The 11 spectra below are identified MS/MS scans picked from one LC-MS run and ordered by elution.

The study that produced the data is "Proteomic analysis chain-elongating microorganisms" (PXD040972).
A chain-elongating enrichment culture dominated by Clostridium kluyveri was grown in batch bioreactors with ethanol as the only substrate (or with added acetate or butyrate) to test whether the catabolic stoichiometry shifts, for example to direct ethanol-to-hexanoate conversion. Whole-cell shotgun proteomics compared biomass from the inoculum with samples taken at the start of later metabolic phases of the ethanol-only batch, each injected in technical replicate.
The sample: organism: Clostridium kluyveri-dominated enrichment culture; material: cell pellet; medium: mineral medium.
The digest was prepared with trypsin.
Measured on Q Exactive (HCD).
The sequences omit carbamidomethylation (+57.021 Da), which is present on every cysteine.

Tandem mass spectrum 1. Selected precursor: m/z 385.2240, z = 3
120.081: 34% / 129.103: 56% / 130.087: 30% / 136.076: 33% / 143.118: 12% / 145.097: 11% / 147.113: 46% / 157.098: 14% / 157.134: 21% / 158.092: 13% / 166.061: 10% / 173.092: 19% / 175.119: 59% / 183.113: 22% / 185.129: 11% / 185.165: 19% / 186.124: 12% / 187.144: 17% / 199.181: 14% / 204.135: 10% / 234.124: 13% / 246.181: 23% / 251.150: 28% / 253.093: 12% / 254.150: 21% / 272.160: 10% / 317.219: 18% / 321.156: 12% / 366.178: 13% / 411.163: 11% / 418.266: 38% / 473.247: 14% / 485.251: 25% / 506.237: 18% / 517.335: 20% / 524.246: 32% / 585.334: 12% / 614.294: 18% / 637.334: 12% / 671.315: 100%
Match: IHDSAIVTAVK, 0.99
Precursor error: -0.1 ppm; Matched intensity: 41%; Bonds covered: 8 of 10; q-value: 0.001; Measured neutral mass: 1152.650 Da
Peak assignments: 129.103 = y1-H2O, 147.113 = y1, 418.266 = y4, 524.246 = b5, 130.087 = y1-NH3, 251.150 = b2, 246.181 = y2, 254.150 = internal-SAI-H2O, 517.335 = y5, 317.219 = y3, 506.237 = b5-H2O, 366.178 = b3, 637.334 = b6, 411.163 = internal-HDSA, 272.160 = internal-SAI

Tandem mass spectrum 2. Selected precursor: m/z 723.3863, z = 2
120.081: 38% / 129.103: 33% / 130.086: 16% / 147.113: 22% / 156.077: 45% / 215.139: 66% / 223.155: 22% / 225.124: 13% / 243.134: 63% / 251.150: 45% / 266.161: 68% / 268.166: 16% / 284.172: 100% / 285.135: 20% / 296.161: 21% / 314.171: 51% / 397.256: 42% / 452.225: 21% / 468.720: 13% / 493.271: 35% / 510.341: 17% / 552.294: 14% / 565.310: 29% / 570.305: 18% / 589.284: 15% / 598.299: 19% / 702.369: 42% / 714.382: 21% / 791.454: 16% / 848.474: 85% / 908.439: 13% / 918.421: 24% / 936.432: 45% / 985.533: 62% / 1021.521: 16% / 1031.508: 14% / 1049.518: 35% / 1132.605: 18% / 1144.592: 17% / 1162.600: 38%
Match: ELAFHGSGHILHK, 0.99
Precursor error: +0.4 ppm; Matched intensity: 86%; Bonds covered: 9 of 12; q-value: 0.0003; Measured neutral mass: 1444.758 Da
Peak assignments: 284.172 = y2, 848.474 = y8, 266.161 = y2-H2O, 215.139 = a2, 243.134 = b2, 985.533 = y9, 314.171 = b3, 936.432 = b9, 251.150 = internal-HI, 397.256 = y3, 1162.600 = b11, 120.081 = imm(F), 493.271 = y9++, 1049.518 = b10, 129.103 = y1-H2O, 918.421 = b9-H2O, 223.155 = internal-HI-CO, 147.113 = y1, 714.382 = prec-H2O++, 296.161 = b3-H2O, 285.135 = internal-FH, 598.299 = b5, 570.305 = a5, 1132.605 = y10, 1144.592 = b11-H2O, 510.341 = y4, 1021.521 = a10, 791.454 = y7, 130.086 = y1-NH3, 1031.508 = b10-H2O, 468.720 = b9++, 908.439 = a9, 225.124 = b2-H2O

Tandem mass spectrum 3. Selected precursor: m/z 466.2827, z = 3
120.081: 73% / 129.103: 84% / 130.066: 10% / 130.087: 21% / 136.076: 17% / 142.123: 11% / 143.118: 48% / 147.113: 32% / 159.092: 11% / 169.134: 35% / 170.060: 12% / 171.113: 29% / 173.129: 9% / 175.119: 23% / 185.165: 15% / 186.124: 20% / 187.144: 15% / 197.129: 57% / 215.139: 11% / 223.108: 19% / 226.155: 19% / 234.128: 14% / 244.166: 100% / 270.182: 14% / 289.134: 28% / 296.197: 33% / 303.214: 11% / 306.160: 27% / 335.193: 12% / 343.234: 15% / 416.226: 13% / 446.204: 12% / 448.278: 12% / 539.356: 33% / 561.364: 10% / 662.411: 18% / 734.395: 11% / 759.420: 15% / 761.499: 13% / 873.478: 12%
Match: GKKPSFNVPVVPK, 0.99
Precursor error: +1.8 ppm; Matched intensity: 48%; Bonds covered: 6 of 12; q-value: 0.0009; Measured neutral mass: 1395.826 Da
Peak assignments: 244.166 = y2, 129.103 = y1-H2O, 120.081 = imm(F), 296.197 = internal-VPV, 539.356 = y5, 147.113 = y1, 130.087 = y1-NH3, 186.124 = b2, 226.155 = y2-H2O, 343.234 = y3, 759.420 = b7, 270.182 = y5++, 446.204 = internal-PSFN

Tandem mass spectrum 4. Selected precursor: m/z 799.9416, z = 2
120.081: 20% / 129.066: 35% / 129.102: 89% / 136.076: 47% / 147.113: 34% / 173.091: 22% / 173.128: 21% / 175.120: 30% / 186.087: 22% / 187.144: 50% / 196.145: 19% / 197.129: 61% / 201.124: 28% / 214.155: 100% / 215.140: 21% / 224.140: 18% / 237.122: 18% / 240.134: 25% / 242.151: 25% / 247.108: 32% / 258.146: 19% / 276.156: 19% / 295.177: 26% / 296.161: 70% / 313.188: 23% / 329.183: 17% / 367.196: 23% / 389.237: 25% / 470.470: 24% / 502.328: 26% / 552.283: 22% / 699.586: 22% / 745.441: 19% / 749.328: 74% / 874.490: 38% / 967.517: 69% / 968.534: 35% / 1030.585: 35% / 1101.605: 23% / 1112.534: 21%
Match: QIAANAGVEGSVIIEK, 0.99
Precursor error: +0.7 ppm; Matched intensity: 51%; Bonds covered: 10 of 15; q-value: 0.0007; Measured neutral mass: 1597.869 Da
Peak assignments: 214.155 = a2, 129.102 = y1-H2O, 296.161 = b3-NH3, 874.490 = y8, 1030.585 = y10, 129.066 = internal-AG, 147.113 = y1, 295.177 = b3-H2O, 502.328 = y4, 242.151 = b2, 389.237 = y3, 1101.605 = y11, 367.196 = b4-NH3, 313.188 = b3, 186.087 = internal-AN, 552.283 = b6-NH3, 276.156 = y2, 745.441 = y7, 258.146 = y2-H2O, 224.140 = b2-H2O

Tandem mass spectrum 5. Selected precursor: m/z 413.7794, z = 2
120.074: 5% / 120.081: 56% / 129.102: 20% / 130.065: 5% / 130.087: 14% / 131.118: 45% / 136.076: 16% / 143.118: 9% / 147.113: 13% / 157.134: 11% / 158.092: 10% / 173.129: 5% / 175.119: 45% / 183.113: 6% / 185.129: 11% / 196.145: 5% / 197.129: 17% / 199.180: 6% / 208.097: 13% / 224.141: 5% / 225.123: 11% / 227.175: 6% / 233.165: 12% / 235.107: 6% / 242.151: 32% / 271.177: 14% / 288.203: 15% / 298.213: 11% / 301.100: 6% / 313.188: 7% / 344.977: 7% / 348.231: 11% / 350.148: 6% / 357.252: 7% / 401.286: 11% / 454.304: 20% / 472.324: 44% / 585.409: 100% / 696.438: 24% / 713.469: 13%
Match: LQLALLR, 0.99
Precursor error: +0.8 ppm; Matched intensity: 55%; Bonds covered: 6 of 6; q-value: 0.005; Measured neutral mass: 825.544 Da
Peak assignments: 585.409 = y5, 175.119 = y1, 472.324 = y4, 242.151 = b2, 696.438 = y6-NH3, 288.203 = y2, 271.177 = y2-NH3, 713.469 = y6, 185.129 = internal-LA, 225.123 = b2-NH3, 401.286 = y3, 298.213 = internal-LAL, 157.134 = internal-LA-CO, 158.092 = y1-NH3, 313.188 = internal-QLA, 199.180 = internal-LL-CO, 227.175 = internal-LL, 224.141 = b2-H2O

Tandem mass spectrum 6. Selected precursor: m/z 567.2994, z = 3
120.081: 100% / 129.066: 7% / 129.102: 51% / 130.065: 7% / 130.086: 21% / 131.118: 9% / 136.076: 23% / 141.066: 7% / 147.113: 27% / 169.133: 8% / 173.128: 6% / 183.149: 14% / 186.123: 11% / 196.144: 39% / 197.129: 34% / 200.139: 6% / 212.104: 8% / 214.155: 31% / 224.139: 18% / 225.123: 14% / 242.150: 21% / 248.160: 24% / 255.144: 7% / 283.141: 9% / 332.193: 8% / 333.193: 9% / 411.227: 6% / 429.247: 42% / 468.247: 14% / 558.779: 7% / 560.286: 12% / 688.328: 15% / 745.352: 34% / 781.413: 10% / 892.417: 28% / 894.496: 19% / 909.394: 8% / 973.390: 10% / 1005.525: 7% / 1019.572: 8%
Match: LKNWEELNIMPGGAK, 0.90
Precursor error: +0.0 ppm; Matched intensity: 23%; Bonds covered: 4 of 14; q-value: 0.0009; Measured neutral mass: 1698.876 Da
Peak assignments: 129.102 = y1-H2O, 429.247 = y5, 147.113 = y1, 130.086 = y1-NH3, 560.286 = y6, 332.193 = y4, 200.139 = y2-H2O

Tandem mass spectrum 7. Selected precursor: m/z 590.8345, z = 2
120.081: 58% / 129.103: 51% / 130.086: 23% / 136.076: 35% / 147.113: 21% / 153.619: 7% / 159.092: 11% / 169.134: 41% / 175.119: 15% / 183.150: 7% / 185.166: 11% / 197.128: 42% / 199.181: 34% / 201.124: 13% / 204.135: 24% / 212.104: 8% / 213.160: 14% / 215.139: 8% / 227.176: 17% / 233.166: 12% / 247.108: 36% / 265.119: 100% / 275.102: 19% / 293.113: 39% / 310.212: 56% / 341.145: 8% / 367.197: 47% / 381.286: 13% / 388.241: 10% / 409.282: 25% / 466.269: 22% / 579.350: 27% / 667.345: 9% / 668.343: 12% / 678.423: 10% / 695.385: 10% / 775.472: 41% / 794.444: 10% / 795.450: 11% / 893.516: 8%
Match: EYIPVLVYGK, 0.99
Precursor error: +0.4 ppm; Matched intensity: 68%; Bonds covered: 8 of 9; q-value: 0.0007; Measured neutral mass: 1179.654 Da
Peak assignments: 265.119 = a2, 310.212 = internal-IPV, 129.103 = y1-H2O, 367.197 = y3, 197.128 = internal-PV, 169.134 = internal-PV-CO, 775.472 = y7, 293.113 = b2, 136.076 = imm(Y), 579.350 = y5, 409.282 = internal-PVLV, 204.135 = y2, 130.086 = y1-NH3, 466.269 = y4, 147.113 = y1, 275.102 = b2-H2O, 213.160 = internal-VL, 185.166 = internal-VL-CO, 388.241 = y7++, 678.423 = y6

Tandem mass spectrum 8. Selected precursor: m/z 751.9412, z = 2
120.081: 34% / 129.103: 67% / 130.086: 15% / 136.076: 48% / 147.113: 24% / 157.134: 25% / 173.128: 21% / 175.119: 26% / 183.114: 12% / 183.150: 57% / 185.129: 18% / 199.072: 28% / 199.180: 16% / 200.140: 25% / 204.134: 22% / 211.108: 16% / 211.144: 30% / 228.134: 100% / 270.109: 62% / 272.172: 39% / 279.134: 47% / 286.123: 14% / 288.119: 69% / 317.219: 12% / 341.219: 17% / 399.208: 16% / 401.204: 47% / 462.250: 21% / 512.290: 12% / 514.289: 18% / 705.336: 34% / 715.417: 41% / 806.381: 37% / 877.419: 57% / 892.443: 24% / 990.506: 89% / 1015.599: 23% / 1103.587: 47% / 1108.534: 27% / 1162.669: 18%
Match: LNIFTAKPGMIIGK, 0.99
Precursor error: -0.8 ppm; Matched intensity: 34%; Bonds covered: 7 of 13; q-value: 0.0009; Measured neutral mass: 1501.868 Da
Peak assignments: 228.134 = b2, 129.103 = y1-H2O, 715.417 = y7, 120.081 = imm(F), 200.140 = a2, 147.113 = y1, 1015.599 = y10, 204.134 = y2, 1162.669 = y11, 341.219 = b3, 399.208 = internal-PGMI, 211.108 = b2-NH3, 130.086 = y1-NH3, 286.123 = internal-PGM, 512.290 = internal-PGMII, 317.219 = y3
Apparently also in the isolation window: DTALILATGGEGMVR [z=2] - 175.119 = y1, 288.119 = b3, 401.204 = b4, 462.250 = y4, 514.289 = b5, 705.336 = y7, 806.381 = y8, 877.419 = y9, 990.506 = y10, 1103.587 = y11

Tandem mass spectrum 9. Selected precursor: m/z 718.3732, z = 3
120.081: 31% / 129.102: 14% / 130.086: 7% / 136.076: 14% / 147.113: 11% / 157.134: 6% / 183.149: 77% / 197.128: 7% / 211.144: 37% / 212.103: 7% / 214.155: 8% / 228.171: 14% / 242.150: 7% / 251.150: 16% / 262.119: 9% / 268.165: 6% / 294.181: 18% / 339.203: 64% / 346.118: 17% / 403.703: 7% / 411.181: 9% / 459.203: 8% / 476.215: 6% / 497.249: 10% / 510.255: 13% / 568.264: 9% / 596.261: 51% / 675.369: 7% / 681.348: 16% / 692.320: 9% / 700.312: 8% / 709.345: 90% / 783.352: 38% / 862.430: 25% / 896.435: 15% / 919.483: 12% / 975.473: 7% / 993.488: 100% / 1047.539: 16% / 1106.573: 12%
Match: LHCNAIPIQIPIGSESEFK, 0.99
Precursor error: -0.4 ppm; Matched intensity: 88%; Bonds covered: 13 of 18; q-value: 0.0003; Measured neutral mass: 2152.098 Da
Peak assignments: 993.488 = y9, 709.345 = b6, 183.149 = internal-IP-CO, 339.203 = internal-PIQ, 596.261 = b5, 783.352 = y7, 211.144 = internal-IP, 120.081 = imm(F), 294.181 = y2, 346.118 = internal-CNA, 681.348 = a6, 1047.539 = b9, 251.150 = b2, 896.435 = y8, 129.102 = y1-H2O, 510.255 = y4, 1106.573 = y10, 919.483 = b8, 147.113 = y1, 497.249 = y9++, 568.264 = a5, 692.320 = b6-NH3, 411.181 = b3, 214.155 = internal-IQ-CO, 459.203 = internal-CNAI, 403.703 = b7++, 242.150 = internal-IQ, 130.086 = y1-NH3, 975.473 = y9-H2O, 268.165 = internal-PIG

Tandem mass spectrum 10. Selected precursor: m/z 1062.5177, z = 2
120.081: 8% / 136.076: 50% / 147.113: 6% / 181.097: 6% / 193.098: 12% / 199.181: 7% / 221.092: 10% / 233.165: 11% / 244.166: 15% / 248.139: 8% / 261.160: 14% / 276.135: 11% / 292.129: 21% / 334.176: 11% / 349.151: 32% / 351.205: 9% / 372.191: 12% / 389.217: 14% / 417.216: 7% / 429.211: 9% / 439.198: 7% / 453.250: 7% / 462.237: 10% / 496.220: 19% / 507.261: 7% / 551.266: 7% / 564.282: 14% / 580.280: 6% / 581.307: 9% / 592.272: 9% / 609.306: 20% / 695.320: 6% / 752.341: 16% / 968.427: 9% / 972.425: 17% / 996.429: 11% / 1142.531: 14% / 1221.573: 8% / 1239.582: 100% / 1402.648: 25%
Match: IGYQFIYPGLGYGGSCFPK, 0.99
Precursor error: +1.0 ppm; Matched intensity: 83%; Bonds covered: 12 of 18; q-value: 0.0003; Measured neutral mass: 2123.021 Da
Peak assignments: 1239.582 = y12, 136.076 = imm(Y), 349.151 = internal-GYQ, 1402.648 = y13, 292.129 = internal-YQ, 609.306 = b5, 496.220 = internal-GYQF, 972.425 = y9, 752.341 = y7, 244.166 = y2, 261.160 = internal-FI, 389.217 = internal-QFI, 1142.531 = y11, 193.098 = internal-GY-CO, 334.176 = b3, 276.135 = internal-QF, 233.165 = internal-FI-CO, 221.092 = internal-GY, 462.237 = b4, 592.272 = b5-NH3, 581.307 = a5, 1221.573 = y12-H2O, 248.139 = internal-QF-CO, 120.081 = imm(F), 439.198 = internal-YQF, 551.266 = y4, 147.113 = y1, 695.320 = y6

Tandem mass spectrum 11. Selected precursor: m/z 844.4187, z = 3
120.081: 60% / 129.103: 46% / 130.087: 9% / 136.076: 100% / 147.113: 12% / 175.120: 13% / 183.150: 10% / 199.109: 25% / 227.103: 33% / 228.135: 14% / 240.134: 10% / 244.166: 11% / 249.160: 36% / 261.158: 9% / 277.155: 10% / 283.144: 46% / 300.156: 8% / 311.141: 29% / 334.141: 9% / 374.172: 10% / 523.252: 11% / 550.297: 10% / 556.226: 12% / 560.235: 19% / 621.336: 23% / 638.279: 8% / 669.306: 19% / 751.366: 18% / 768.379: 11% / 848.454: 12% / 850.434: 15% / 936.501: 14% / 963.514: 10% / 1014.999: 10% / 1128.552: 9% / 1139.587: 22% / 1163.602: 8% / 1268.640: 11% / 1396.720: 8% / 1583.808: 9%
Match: LYPEFADIADKEGFSNIAEVFR, 0.90
Precursor error: -1.5 ppm; Matched intensity: 57%; Bonds covered: 9 of 21; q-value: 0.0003; Measured neutral mass: 2530.234 Da
Peak assignments: 136.076 = imm(Y), 120.081 = imm(F), 249.160 = a2, 227.103 = internal-PE, 199.109 = internal-PE-CO, 621.336 = y5, 1139.587 = y10, 560.235 = internal-PEFAD, 228.135 = internal-NI, 175.120 = y1, 848.454 = y7, 1268.640 = y11, 550.297 = y4, 277.155 = b2, 374.172 = internal-PEF, 1014.999 = y18++, 334.141 = internal-FAD, 1396.720 = y12, 300.156 = internal-ADI